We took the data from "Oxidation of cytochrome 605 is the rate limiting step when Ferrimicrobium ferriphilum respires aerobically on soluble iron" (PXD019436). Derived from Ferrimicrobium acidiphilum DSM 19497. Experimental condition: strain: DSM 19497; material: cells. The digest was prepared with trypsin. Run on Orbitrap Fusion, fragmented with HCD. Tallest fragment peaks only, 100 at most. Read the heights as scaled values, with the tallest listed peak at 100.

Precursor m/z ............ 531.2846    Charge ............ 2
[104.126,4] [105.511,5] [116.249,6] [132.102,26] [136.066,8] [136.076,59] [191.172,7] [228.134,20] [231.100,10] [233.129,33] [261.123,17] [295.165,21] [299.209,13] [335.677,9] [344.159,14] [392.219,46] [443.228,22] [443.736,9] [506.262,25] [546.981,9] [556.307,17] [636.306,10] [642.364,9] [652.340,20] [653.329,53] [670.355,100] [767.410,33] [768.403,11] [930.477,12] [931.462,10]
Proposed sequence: LGGVTQNPYL
Chance of being right: 99%
Modifications: none; Formula: C48H76N12O15; Calculated monoisotopic mass: 1060.5553 Da; Mass error: -0.6 ppm; Explained intensity: 83%; Source protein: Periplasmic oligopeptide-binding protein (oppA, A0A0D8FXN5); Taxon: Ferrimicrobium acidiphilum
Peak annotations: 670.355 = b7, 136.076 = imm. Y, 653.329 = b7-NH3, 392.219 = y3, 233.129 = internal-PY-CO, 767.410 = b8, 132.102 = y1, 506.262 = y4, 443.228 = internal-VTQN, 295.165 = y2, 228.134 = b3, 652.340 = b7-H2O, 261.123 = internal-PY, 556.307 = b6, 344.159 = internal-TQN, 930.477 = b9, 931.462 = y9-NH3